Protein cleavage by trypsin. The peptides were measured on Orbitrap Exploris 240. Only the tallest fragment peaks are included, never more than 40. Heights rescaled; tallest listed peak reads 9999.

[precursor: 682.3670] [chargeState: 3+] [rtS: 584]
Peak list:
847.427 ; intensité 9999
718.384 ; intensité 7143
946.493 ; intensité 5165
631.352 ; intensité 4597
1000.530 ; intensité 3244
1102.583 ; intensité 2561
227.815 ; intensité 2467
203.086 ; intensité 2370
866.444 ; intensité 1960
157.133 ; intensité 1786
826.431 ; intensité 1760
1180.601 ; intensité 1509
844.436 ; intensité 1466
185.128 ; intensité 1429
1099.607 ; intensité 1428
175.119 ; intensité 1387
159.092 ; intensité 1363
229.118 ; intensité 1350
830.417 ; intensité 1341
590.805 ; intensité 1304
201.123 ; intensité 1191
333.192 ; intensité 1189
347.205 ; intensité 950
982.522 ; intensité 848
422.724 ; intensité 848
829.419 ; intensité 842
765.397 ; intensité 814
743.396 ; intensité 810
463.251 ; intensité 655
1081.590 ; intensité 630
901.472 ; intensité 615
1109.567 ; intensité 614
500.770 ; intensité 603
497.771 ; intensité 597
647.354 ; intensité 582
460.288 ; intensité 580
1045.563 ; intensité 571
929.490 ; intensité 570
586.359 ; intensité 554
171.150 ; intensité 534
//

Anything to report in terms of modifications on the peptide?
No reportable modification.

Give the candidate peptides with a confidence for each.
AVKESVETVGVVESGNLTAR
Match confidence: 99%
Could also be: none found

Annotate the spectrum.
| m/z | ion |
|---|---|
| 175.119 | y1 |
| 347.205 | y3 |
| 460.288 | y4 |
| 631.352 | y6 |
| 718.384 | y7 |
| 847.427 | y8 |
| 946.493 | y9 |
| 1045.563 | y10 |
| 1102.583 | y11 |
| 743.396 | b7 |
| 844.436 | b8 |
| 422.724 | b8^2 |
| 1000.530 | b10 |
| 500.770 | b10^2 |
| 1099.607 | b11 |
| 829.419 | y8-H2O |
| 929.490 | y18-NH3^2 |
| 826.431 | b8-H2O |
| 463.251 | b9-H2O^2 |
| 982.522 | b10-H2O |
| 1081.590 | b11-H2O |
| 201.123 | internal TV |
| 229.118 | internal VE |